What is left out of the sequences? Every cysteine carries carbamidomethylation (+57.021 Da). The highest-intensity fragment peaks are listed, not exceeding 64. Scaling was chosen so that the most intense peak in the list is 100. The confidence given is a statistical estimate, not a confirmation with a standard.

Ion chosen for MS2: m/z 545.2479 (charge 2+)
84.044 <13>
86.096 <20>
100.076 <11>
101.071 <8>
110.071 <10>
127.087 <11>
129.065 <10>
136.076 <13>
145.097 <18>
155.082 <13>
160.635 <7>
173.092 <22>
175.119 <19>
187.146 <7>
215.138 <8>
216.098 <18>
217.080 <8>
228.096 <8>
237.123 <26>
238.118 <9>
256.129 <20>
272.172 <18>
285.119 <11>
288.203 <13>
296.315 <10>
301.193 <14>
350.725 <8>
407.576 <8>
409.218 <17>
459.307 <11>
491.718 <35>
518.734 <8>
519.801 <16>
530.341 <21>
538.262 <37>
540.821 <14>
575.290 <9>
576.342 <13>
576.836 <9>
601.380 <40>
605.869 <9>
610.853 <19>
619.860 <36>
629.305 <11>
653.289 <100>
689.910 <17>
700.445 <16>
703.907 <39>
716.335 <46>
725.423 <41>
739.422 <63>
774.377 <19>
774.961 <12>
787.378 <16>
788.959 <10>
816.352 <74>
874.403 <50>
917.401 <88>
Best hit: ATTYDEYAR
P(correct): 99%
Elemental formula: C47H68N12O18
Precursor mass error: +3.5 ppm
Share of listed intensity explained: 35%
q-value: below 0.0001
From protein: Phospholipase, patatin family protein (TGME49_212130, S8EWW8)
Location: 496-504
Observed mass: 1088.481 Da
Matched peaks: imm E-18 (84.044); imm Y (136.076); a2 (145.097); b2-18 (155.082); b2 (173.092); y1 (175.119); b3-18 (256.129); y3 (409.218); y4 (538.262); y5 (653.289); y6 (816.352); y7 (917.401)

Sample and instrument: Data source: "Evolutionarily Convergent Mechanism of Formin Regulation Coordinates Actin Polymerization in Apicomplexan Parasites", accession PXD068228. The sample originates from Toxoplasma gondii ME49. Sample conditions: strain: ME49; extract: in-gel tryptic digest. Enzymatic digestion was performed using trypsin. Instrument used: Orbitrap Eclipse.